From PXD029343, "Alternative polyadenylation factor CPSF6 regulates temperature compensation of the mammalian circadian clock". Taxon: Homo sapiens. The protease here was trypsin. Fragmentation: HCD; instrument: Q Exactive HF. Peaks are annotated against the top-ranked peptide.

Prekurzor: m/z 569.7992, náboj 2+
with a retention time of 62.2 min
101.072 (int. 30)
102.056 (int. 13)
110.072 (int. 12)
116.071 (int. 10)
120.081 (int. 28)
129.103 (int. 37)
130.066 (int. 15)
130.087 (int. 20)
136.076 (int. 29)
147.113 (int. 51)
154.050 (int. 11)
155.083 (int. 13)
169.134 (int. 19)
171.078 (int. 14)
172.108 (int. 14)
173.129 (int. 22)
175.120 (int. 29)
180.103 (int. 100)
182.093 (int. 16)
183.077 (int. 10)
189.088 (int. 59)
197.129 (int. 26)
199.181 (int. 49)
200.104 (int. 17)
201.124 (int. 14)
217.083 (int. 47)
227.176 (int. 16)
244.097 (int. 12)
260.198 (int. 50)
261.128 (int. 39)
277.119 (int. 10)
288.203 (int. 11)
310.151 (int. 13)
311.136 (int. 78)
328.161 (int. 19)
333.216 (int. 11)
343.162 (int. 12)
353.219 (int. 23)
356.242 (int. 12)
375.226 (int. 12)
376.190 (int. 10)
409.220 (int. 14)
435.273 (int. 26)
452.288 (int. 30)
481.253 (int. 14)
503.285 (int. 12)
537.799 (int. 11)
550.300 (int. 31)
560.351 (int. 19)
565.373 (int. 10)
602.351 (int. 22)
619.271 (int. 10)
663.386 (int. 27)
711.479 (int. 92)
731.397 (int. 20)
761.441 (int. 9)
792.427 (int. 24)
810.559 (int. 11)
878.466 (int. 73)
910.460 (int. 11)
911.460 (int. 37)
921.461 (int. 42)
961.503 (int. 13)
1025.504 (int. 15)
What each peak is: y1 +K = 147.11 | y2 +L = 260.20 | y3 +D = 375.23 | y4 +Q = 503.29 | y5 +V = 602.35 | y6 +E = 731.40 | y7 +F = 878.47 | y8 +M(ox) = 1025.50 | b2 +IM(ox) = 261.13 | y1-H2O = 129.10 | y1-NH3 = 130.09 | y8-CH4SO = 961.50 | b2-CH4SO = 197.13 | precursor-CH4SO 2+ = 537.80 | int(VQD) = 343.16 | int(FEV) = 376.19 | imm(Q) = 101.07 | imm(E) = 102.06 | imm(F) = 120.08
Leading candidate: IM(ox)FEVQDLK
Confidence: firm, 99%
Modifications: oxidation on M2
Chemical formula: C51H83N11O16S
Mass error: +8.6 ppm
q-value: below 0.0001
Protein match: Cytoplasmic dynein 1 heavy chain 1 (DYNC1H1, Q14204)
Observed mass: 1137.584 Da
Order not fixed by the main ion series: none
Looks chimeric with: SEEEIDFLR (2+), giving y1 = 175.12 | b2 = 217.08 | y2 = 288.20 | y3 = 435.27 | y4 = 550.30 | y5 = 663.39 | y6 = 792.43